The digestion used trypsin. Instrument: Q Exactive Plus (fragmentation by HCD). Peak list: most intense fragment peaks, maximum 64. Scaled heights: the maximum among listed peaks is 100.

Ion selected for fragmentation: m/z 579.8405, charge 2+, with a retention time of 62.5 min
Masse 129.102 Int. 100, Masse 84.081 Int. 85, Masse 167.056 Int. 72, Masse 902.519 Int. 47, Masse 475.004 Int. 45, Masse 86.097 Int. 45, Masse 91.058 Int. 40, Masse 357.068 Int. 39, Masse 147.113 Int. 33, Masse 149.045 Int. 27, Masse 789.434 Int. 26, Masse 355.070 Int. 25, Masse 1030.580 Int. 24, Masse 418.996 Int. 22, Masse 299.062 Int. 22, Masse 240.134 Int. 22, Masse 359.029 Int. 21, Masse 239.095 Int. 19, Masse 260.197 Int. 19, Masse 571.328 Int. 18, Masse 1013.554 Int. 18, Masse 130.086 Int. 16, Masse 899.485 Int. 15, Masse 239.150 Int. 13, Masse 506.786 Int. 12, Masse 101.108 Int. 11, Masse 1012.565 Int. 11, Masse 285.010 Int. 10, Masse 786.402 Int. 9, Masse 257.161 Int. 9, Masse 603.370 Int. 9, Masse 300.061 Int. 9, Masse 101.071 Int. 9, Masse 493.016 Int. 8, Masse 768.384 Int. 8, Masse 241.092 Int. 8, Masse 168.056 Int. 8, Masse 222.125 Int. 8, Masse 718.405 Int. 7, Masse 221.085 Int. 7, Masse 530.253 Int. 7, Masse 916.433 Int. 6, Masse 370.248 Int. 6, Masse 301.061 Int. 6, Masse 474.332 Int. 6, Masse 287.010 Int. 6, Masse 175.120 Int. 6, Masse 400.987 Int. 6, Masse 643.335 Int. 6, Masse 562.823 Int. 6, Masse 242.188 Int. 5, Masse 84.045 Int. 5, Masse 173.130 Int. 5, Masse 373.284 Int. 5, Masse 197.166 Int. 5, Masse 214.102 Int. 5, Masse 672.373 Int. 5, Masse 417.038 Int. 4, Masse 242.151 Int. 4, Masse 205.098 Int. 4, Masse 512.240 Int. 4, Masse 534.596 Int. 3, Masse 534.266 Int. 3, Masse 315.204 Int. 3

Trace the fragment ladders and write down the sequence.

Taking the precursor at m/z 579.8405 with its charge of 2+, we get a neutral mass of 1157.666 Da.

y series, read from the C-terminus, beginning at water plus a proton (19.018):
y1 147.113: +128.095 = K
y2 260.197: +113.084 = L/I
y3 373.284: +113.087 = L/I
y4 474.332: +101.048 = T
y5 603.370: +129.038 = E
y6 718.405: +115.035 = D
y7 789.434: +71.029 = A
y8 902.519: +113.085 = L/I
y9 1030.580: +128.061 = Q
Interval from the last y ion to the full peptide (MH+): 128.09 = K

Here is the b series, read from the N-terminus and starting from a proton (1.007):
b2 257.161: +256.154 = a mass that would fit K + Q
b3 370.248: +113.087 = L/I
b(n) 786.402: +416.154 = a gap, not read here
b(n) 899.485: +113.083 = L/I
b(n) 1012.565: +113.080 = L/I
Subtract the last b ion from the whole peptide (MH+, less water): 128.10 = K

The sequence assigned to this spectrum is KQLADETLLK, and its computed mass is 1157.666 Da. The steps do not tell L from I, so the letters chosen there are not shown by the ladders.

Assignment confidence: very high, 99%
Assignments:
ion	m/z
y1	147.113
y2	260.197
y3	373.284
y4	474.332
y5	603.370
y6	718.405
y7	789.434
y8	902.519
y9	1030.580
b2	257.161
b3	370.248
b7	786.402
b8	899.485
b9	1012.565
b9^2	506.786
y1-18	129.102
y1-17	130.086
y2-18	242.188
y9-17	1013.554
b2-18	239.150
b2-17	240.134
b7-18	768.384
a1	101.108
parent-17^2	571.328
Imm-E-18	84.045
Imm-K-17	84.081
Imm-L/I	86.097
Imm-Q	101.071